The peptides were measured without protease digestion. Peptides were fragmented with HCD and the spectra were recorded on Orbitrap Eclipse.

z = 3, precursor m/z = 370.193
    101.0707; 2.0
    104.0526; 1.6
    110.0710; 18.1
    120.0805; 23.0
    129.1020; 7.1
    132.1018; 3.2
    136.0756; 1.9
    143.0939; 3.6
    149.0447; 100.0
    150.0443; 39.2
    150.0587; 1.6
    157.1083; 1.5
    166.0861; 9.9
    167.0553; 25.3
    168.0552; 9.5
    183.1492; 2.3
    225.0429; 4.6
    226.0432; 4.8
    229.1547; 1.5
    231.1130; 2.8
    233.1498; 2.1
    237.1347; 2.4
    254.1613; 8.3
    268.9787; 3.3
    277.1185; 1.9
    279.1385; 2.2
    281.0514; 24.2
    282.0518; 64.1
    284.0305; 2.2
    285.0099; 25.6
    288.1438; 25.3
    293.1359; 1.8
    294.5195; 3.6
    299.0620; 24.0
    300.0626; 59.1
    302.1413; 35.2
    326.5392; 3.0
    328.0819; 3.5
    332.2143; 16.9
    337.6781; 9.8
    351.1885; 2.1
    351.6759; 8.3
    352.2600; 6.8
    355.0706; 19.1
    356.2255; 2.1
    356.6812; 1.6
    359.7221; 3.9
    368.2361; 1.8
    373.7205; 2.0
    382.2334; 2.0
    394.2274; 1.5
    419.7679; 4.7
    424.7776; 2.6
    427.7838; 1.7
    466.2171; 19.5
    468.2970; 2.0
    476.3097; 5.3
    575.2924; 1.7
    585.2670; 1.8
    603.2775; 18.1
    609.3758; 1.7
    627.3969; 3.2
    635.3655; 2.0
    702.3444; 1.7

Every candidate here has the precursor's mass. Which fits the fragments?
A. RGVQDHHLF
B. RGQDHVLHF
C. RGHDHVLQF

RGHDHVLQF, labeled C.

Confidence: confident, 99%
Peak labels: 101.0707 [Q immonium]; 110.0710 [H immonium]; 120.0805 [F immonium]; 166.0861 [y(1)]; 277.1185 [y(2)-NH3]; 293.1359 [b(5)-H2O^2]; 302.1413 [b(5)^2]; 351.1885 [b(3)]; 351.6759 [b(6)^2]; 466.2171 [b(4)]; 585.2670 [b(5)-H2O]; 603.2775 [b(5)]; 702.3444 [b(6)]